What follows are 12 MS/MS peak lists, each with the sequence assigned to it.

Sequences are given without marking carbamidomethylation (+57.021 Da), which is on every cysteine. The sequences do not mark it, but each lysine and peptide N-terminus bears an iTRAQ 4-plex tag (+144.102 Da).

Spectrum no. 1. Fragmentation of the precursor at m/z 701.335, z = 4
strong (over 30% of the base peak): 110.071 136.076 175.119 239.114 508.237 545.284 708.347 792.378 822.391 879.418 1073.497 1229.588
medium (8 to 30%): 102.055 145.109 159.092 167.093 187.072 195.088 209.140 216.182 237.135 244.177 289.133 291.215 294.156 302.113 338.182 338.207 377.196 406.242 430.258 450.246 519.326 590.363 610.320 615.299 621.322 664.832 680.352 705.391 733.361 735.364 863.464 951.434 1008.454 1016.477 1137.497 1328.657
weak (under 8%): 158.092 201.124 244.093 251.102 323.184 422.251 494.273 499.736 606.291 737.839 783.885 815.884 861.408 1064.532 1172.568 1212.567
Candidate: VWDYNEGEVTHVGVGHSGNIMAMR
Probability correct: 99%
Runners-up: nothing close
Mods: only the fixed ones
Formula: C118[13C]3H184N35[15N]O37S2
Protein match: Cilia- and flagella-associated protein 52 (Cfap52, Q5F201)
Neutral mass: 2801.311 Da
Order not shown by the fragments: A22-M23
Peak annotations:
- 102.055: imm. E
- 110.071: imm. H
- 136.076: imm. Y
- 145.109: cleaved tag
- 158.092: y(1)-NH3+
- 159.092: imm. W
- 167.093: internal-GH-CO
- 175.119: y(1)+
- 187.072: internal-EG
- 195.088: internal-GH
- 201.124: internal-VT
- 209.140: internal-HV-CO
- 216.182: a(1)+
- 237.135: internal-HV
- 239.114: internal-TH
- 244.093: internal-NE
- 244.177: b(1)+
- 289.133: y(2)-NH3+
- 294.156: internal-HVG
- 302.113: internal-WD
- 338.182: internal-VTH
- 377.196: y(3)+
- 430.258: b(2)+
- 499.736: y(9)-H2O++
- 508.237: y(4)+
- 545.284: b(3)+
- 606.291: y(12)-H2O++
- 615.299: y(12)++
- 621.322: y(5)+
- 664.832: y(13)++
- 680.352: a(4)+
- 708.347: b(4)+
- 733.361: y(14)++
- 735.364: y(6)+
- 737.839: b(11)++
- 783.885: y(15)++
- 792.378: y(7)+
- 815.884: b(13)++
- 822.391: b(5)+
- 861.408: y(8)-H2O+
- 879.418: y(8)+
- 951.434: b(6)+
- 1008.454: b(7)+
- 1016.477: y(9)+
- 1073.497: y(10)+
- 1137.497: b(8)+
- 1172.568: y(11)+
- 1212.567: y(12)-NH3+
- 1229.588: y(12)+
- 1328.657: y(13)+

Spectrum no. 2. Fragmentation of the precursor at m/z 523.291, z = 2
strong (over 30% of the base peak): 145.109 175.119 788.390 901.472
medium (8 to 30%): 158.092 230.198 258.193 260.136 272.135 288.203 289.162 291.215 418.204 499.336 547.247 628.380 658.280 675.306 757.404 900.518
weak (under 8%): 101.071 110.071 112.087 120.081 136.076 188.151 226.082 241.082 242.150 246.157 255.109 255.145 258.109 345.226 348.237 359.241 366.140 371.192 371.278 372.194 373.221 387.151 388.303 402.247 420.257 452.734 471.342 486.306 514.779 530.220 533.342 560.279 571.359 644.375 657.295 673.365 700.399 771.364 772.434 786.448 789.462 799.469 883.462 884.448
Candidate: LLQEENR
Probability correct: 98%
Runners-up: nothing close
Mods: only the fixed ones
Formula: C41[13C]3H76N13[15N]O15
Neutral mass: 1044.567 Da
Order not shown by the fragments: none
Peak annotations:
- 101.071: imm. Q
- 112.087: imm. R-NH3
- 145.109: cleaved tag
- 158.092: y(1)-NH3+
- 175.119: y(1)+
- 230.198: a(1)+
- 242.150: internal-LQ
- 258.109: internal-QE
- 258.193: b(1)+
- 272.135: y(2)-NH3+
- 289.162: y(2)+
- 371.192: internal-LQE
- 371.278: b(2)+
- 387.151: internal-QEE
- 418.204: y(3)+
- 471.342: a(3)+
- 499.336: b(3)+
- 514.779: precursor-NH3++
- 530.220: y(4)-NH3+
- 547.247: y(4)+
- 628.380: b(4)+
- 657.295: y(5)-H2O+
- 658.280: y(5)-NH3+
- 675.306: y(5)+
- 771.364: y(6)-NH3+
- 788.390: y(6)+

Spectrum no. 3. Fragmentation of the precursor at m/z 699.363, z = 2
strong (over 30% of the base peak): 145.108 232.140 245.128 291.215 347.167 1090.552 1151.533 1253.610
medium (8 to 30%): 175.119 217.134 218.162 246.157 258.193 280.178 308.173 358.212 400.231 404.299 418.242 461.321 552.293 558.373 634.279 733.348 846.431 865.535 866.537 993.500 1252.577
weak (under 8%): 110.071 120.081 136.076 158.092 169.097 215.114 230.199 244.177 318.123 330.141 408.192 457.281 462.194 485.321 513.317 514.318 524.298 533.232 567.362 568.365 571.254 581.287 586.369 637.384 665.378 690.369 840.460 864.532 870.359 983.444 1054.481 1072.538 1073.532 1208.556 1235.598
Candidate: YPFIVTADDGR
Probability correct: 99%
Runners-up: nothing close
Mods: only the fixed ones
Formula: C61[13C]3H96N15[15N]O19
Neutral mass: 1396.711 Da
Order not shown by the fragments: none
Peak annotations:
- 120.081: imm. F
- 136.076: imm. Y
- 145.108: cleaved tag
- 158.092: y(1)-NH3+
- 175.119: y(1)+
- 215.114: y(2)-NH3+
- 217.134: internal-PF-CO
- 232.140: y(2)+
- 245.128: internal-PF
- 280.178: a(1)+
- 308.173: b(1)+
- 330.141: y(3)-NH3+
- 347.167: y(3)+
- 358.212: internal-PFI
- 457.281: internal-PFIV
- 462.194: y(4)+
- 524.298: a(3)+
- 533.232: y(5)+
- 552.293: b(3)+
- 634.279: y(6)+
- 637.384: a(4)+
- 665.378: b(4)+
- 733.348: y(7)+
- 846.431: y(8)+
- 993.500: y(9)+
- 1072.538: y(10)-H2O+
- 1073.532: y(10)-NH3+
- 1090.552: y(10)+

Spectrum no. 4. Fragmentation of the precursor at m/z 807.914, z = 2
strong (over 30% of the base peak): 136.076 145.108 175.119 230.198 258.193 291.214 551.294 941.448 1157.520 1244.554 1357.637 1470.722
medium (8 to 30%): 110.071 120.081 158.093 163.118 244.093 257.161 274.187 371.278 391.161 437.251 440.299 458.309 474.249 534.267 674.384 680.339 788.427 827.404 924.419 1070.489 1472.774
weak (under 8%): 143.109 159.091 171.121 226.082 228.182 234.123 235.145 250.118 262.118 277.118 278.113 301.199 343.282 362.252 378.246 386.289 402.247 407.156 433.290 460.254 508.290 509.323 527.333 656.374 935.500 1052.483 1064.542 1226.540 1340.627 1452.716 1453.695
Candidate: LISSENFENYVR
Probability correct: 99%
Runners-up: nothing close
Mods: only the fixed ones
Formula: C69[13C]3H111N18[15N]O23
Neutral mass: 1613.813 Da
Order not shown by the fragments: none
Peak annotations:
- 120.081: imm. F
- 136.076: imm. Y
- 145.108: cleaved tag
- 158.093: y(1)-NH3+
- 175.119: y(1)+
- 226.082: internal-EN-H2O
- 230.198: a(1)+
- 234.123: internal-NF-CO
- 244.093: internal-EN
- 250.118: internal-NY-CO
- 257.161: y(2)-NH3+
- 258.193: b(1)+
- 262.118: internal-NF
- 274.187: y(2)+
- 277.118: internal-FE
- 278.113: internal-NY
- 343.282: a(2)+
- 371.278: b(2)+
- 391.161: internal-ENF
- 407.156: internal-ENY
- 437.251: y(3)+
- 440.299: b(3)-H2O+
- 458.309: b(3)+
- 527.333: b(4)-H2O+
- 534.267: y(4)-NH3+
- 551.294: y(4)+
- 656.374: b(5)-H2O+
- 674.384: b(5)+
- 680.339: y(5)+
- 788.427: b(6)+
- 827.404: y(6)+
- 924.419: y(7)-NH3+
- 935.500: b(7)+
- 941.448: y(7)+
- 1052.483: y(8)-H2O+
- 1064.542: b(8)+
- 1070.489: y(8)+
- 1157.520: y(9)+
- 1226.540: y(10)-H2O+
- 1244.554: y(10)+
- 1357.637: y(11)+

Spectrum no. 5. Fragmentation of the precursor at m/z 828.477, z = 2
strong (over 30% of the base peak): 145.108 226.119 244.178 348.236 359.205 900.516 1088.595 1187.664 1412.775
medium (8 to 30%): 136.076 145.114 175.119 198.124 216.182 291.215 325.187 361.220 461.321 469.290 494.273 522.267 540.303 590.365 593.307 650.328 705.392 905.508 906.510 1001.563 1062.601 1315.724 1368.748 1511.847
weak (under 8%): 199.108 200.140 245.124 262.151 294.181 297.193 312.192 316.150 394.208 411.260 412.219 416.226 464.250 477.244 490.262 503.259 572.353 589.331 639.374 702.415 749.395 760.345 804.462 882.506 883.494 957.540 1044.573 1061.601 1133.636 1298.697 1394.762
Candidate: VPQVSTPTLVEVSR
Probability correct: 99%
Runners-up: nothing close
Mods: only the fixed ones
Formula: C70[13C]3H126N19[15N]O23
Neutral mass: 1654.939 Da
Order not shown by the fragments: P7-T8
Peak annotations:
- 145.108: cleaved tag
- 175.119: y(1)+
- 198.124: internal-PQ-CO
- 199.108: internal-TP
- 216.182: a(1)+
- 226.119: internal-PQ
- 244.178: b(1)+
- 245.124: y(2)-NH3+
- 262.151: y(2)+
- 294.181: internal-PTL-H2O
- 312.192: internal-PTL
- 316.150: internal-EVS
- 325.187: internal-PQV
- 361.220: y(3)+
- 411.260: internal-PTLV
- 412.219: internal-PQVS
- 469.290: b(3)+
- 490.262: y(4)+
- 540.303: internal-PTLVE
- 589.331: y(5)+
- 639.374: internal-PTLVEV
- 702.415: y(6)+
- 882.506: y(8)-H2O+
- 883.494: y(8)-NH3+
- 900.516: y(8)+
- 1001.563: y(9)+
- 1088.595: y(10)+
- 1187.664: y(11)+
- 1298.697: y(12)-NH3+
- 1315.724: y(12)+
- 1394.762: y(13)-H2O+
- 1412.775: y(13)+

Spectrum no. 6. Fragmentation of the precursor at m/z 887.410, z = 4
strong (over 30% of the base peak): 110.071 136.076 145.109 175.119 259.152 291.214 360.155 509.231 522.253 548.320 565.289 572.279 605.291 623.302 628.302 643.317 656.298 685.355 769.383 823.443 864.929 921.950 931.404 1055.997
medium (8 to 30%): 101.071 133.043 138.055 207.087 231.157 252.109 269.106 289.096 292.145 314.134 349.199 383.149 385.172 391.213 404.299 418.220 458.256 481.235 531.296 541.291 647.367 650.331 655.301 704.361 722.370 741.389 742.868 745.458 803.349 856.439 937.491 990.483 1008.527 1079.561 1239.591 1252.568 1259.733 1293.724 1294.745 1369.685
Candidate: NPTDACQLNYDMHNPFDICAASYRPIYR
Probability correct: 90%
Runners-up: nothing close
Mods: only the fixed ones
Formula: C151[13C]3H228N43[15N]O47S3
Protein match: Coatomer subunit alpha (Copa, Q8CIE6)
Neutral mass: 3545.611 Da
Order not shown by the fragments: P2-D4, L8-D11, P15-F16, I18-R24, P25-Y27
Peak annotations:
- 101.071: imm. Q
- 110.071: imm. H
- 133.043: imm. C(cam)
- 136.076: imm. Y
- 145.109: cleaved tag
- 175.119: y(1)+
- 231.157: a(1)+
- 252.109: internal-HN
- 259.152: b(1)+
- 269.106: internal-MH
- 289.096: internal-CQ
- 314.134: internal-PTD
- 360.155: internal-PFD
- 383.149: internal-MHN
- 385.172: internal-PTDA
- 531.296: y(4)-NH3+
- 548.320: y(4)+
- 572.279: b(4)+
- 643.317: b(5)+
- 685.355: y(11)++
- 742.868: y(12)++
- 803.349: b(6)+
- 864.929: y(14)++
- 921.950: y(15)++
- 931.404: b(7)+
- 937.491: y(7)-NH3+
- 990.483: y(16)++
- 1008.527: y(8)-NH3+
- 1055.997: y(17)++
- 1079.561: y(9)-NH3+
- 1239.591: y(10)-NH3+

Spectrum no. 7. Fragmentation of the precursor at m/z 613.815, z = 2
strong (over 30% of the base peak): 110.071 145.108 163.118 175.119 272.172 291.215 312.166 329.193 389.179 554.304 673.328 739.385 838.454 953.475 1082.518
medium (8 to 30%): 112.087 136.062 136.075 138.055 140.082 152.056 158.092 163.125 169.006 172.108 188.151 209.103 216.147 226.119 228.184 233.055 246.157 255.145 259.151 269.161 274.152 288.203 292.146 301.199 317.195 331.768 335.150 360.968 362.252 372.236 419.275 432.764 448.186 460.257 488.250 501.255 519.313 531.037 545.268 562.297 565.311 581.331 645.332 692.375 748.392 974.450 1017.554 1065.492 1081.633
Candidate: EDVGQPQPGR
Probability correct: 99%
Runners-up: nothing close
Mods: only the fixed ones
Formula: C48[13C]3H83N16[15N]O18
Protein match: Transgelin-2 (Tagln2, Q9WVA4)
Neutral mass: 1225.615 Da
Order not shown by the fragments: P6-Q7, P8-G9
Peak annotations:
- 112.087: imm. R-NH3
- 145.108: cleaved tag
- 158.092: y(1)-NH3+
- 175.119: y(1)+
- 226.119: internal-QP
- 246.157: a(1)+
- 274.152: b(1)+
- 312.166: y(3)-NH3+
- 329.193: y(3)+
- 389.179: b(2)+
- 460.257: a(3)+
- 488.250: b(3)+
- 545.268: b(4)+
- 554.304: y(5)+
- 645.332: a(5)+
- 673.328: b(5)+
- 739.385: y(7)+
- 838.454: y(8)+
- 953.475: y(9)+

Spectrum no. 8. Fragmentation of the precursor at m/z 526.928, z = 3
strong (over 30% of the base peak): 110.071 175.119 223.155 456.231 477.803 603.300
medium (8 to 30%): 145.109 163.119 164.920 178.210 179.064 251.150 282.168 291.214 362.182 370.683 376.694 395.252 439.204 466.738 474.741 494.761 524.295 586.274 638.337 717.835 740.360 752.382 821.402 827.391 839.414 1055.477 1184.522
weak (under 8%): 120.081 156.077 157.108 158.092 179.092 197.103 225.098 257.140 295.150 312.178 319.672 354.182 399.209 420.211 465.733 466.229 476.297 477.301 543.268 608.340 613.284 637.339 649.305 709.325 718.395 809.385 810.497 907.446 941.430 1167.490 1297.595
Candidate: HLENNSHFGSHR
Probability correct: 99%
Runners-up: nothing close
Mods: only the fixed ones
Formula: C64[13C]3H99N24[15N]O20
Protein match: ATP-dependent RNA helicase A (Dhx9, O70133)
Neutral mass: 1577.762 Da
Order not shown by the fragments: none
Peak annotations:
- 110.071: imm. H
- 120.081: imm. F
- 145.109: cleaved tag
- 157.108: y(1)-H2O+
- 158.092: y(1)-NH3+
- 175.119: y(1)+
- 197.103: internal-SH-CO
- 225.098: internal-SH
- 282.168: b(1)+
- 295.150: y(2)-NH3+
- 312.178: y(2)+
- 319.672: b(4)++
- 370.683: y(6)++
- 376.694: b(5)++
- 395.252: b(2)+
- 399.209: y(3)+
- 420.211: b(6)++
- 439.204: y(4)-NH3+
- 456.231: y(4)+
- 524.295: b(3)+
- 586.274: y(5)-NH3+
- 603.300: y(5)+
- 638.337: b(4)+
- 649.305: y(11)++
- 740.360: y(6)+
- 752.382: b(5)+
- 809.385: y(7)-H2O+
- 821.402: b(6)-H2O+
- 827.391: y(7)+
- 839.414: b(6)+
- 941.430: y(8)+
- 1055.477: y(9)+
- 1167.490: y(10)-NH3+
- 1184.522: y(10)+
- 1297.595: y(11)+

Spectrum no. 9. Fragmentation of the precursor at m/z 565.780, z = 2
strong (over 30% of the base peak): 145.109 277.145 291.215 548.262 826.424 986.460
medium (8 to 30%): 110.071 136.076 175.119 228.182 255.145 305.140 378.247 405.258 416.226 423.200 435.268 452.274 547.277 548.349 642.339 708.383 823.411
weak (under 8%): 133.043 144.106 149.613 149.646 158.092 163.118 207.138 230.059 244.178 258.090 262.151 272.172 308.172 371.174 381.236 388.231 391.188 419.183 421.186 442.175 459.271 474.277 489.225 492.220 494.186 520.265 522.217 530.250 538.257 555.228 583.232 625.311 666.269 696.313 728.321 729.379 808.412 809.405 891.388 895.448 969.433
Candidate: CPSPCLPR
Probability correct: 99%
Runners-up: nothing close
Mods: only the fixed ones
Formula: C44[13C]3H79N14[15N]O13S2
Protein match: Late cornified envelope-like proline-rich protein 1 (Lelp1, Q9DAE3)
Neutral mass: 1129.545 Da
Order not shown by the fragments: P2-S3, P4-L6
Peak annotations:
- 133.043: imm. C(cam)
- 145.109: cleaved tag
- 158.092: y(1)-NH3+
- 175.119: y(1)+
- 255.145: y(2)-NH3+
- 272.172: y(2)+
- 277.145: a(1)+
- 305.140: b(1)+
- 371.174: internal-PCL
- 442.175: internal-PSPC
- 489.225: b(3)+
- 625.311: y(5)-NH3+
- 642.339: y(5)+
- 808.412: y(7)-H2O+
- 809.405: y(7)-NH3+
- 826.424: y(7)+

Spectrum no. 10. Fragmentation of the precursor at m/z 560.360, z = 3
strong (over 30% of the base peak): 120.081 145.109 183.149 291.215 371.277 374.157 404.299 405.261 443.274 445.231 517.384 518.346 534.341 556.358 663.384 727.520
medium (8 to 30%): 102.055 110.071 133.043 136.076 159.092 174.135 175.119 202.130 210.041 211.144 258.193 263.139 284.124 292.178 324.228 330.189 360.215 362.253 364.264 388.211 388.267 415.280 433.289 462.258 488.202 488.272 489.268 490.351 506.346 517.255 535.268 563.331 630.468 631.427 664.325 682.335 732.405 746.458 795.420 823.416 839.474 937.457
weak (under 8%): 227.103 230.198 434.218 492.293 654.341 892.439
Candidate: NALLPEGIPLLLK
Probability correct: 99%
Runners-up: nothing close
Mods: only the fixed ones
Formula: C74[13C]6H139N17[15N]2O19
Protein match: Microsomal triglyceride transfer protein large subunit (Mttp, O08601)
Neutral mass: 1678.058 Da
Order not shown by the fragments: N1-A2, P5-G7
Peak annotations:
- 102.055: imm. E
- 145.109: cleaved tag
- 284.124: internal-PEG
- 291.215: y(1)+
- 324.228: internal-LLP
- 330.189: b(2)+
- 364.264: y(5)++
- 404.299: y(2)+
- 415.280: a(3)+
- 443.274: b(3)+
- 517.384: y(3)+
- 556.358: b(4)+
- 630.468: y(4)+
- 727.520: y(5)+
- 839.474: b(7)+

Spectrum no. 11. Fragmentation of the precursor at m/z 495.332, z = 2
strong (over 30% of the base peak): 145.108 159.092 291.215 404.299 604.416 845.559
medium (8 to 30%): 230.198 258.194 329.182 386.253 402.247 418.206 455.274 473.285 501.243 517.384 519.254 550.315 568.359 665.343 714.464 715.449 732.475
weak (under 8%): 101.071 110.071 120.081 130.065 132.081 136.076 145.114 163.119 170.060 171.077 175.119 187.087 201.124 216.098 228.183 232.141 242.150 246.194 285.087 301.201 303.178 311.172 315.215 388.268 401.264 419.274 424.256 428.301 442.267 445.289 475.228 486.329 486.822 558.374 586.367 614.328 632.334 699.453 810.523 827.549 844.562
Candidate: IAGSIIK
Probability correct: 90%
Runners-up: nothing close
Mods: only the fixed ones
Formula: C40[13C]6H84N10[15N]2O11
Protein match: Fibrous sheath-interacting protein 2 (Fsip2, A2ARZ3)
Neutral mass: 988.649 Da
Order not shown by the fragments: A2-G3
Peak annotations:
- 145.108: cleaved tag
- 201.124: internal-SI
- 216.098: internal-AGS
- 230.198: a(1)+
- 258.194: b(1)+
- 291.215: y(1)+
- 329.182: internal-AGSI
- 386.253: b(3)+
- 404.299: y(2)+
- 445.289: a(4)+
- 455.274: b(4)-H2O+
- 473.285: b(4)+
- 486.329: precursor-H2O++
- 486.822: precursor-NH3++
- 517.384: y(3)+
- 558.374: a(5)+
- 568.359: b(5)-H2O+
- 586.367: b(5)+
- 604.416: y(4)+
- 699.453: b(6)+
- 714.464: y(6)-H2O+
- 715.449: y(6)-NH3+
- 732.475: y(6)+

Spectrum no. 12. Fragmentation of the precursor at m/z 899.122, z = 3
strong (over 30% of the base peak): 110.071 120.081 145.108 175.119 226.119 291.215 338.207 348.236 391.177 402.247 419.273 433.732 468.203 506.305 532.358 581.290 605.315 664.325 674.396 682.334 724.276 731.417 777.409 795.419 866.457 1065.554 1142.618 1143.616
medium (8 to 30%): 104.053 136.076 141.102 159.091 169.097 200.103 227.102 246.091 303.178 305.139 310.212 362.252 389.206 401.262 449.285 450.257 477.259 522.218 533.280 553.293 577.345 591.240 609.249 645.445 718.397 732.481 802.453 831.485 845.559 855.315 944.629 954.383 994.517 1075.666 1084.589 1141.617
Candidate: CYITLAQALGMNMGGAPAGPAGTGK
Probability correct: 99%
Runners-up: nothing close
Mods: only the fixed ones
Formula: C110[13C]6H191N31[15N]2O34S3
Protein match: Dynein axonemal heavy chain 8 (Dnah8, Q91XQ0)
Neutral mass: 2694.344 Da
Order not shown by the fragments: L9-M13, G14-A16
Peak annotations:
- 104.053: imm. M
- 136.076: imm. Y
- 141.102: internal-AP-CO
- 145.108: cleaved tag
- 169.097: internal-AP
- 200.103: internal-AQ
- 226.119: internal-GAP
- 246.091: internal-MN
- 291.215: y(1)+
- 305.139: b(1)+
- 348.236: y(2)+
- 449.285: y(3)+
- 450.257: y(9)++
- 468.203: b(2)+
- 477.259: y(10)-NH3++
- 506.305: y(4)+
- 553.293: a(3)+
- 577.345: y(5)+
- 581.290: b(3)+
- 664.325: b(4)-H2O+
- 674.396: y(6)+
- 682.334: b(4)+
- 731.417: y(7)+
- 777.409: b(5)-H2O+
- 795.419: b(5)+
- 802.453: y(8)+
- 866.457: b(6)+
- 994.517: b(7)+
- 1065.554: b(8)+
- 1084.589: y(12)+

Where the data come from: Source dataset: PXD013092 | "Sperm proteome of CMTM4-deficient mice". organism=Mus musculus. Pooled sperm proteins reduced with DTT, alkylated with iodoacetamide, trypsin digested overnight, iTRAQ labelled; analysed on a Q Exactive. Sample details: material: sperm; itraq mix: Cmtm4 knockout and wild type. Enzymatic digestion was performed using trypsin. Which instrument? Q Exactive.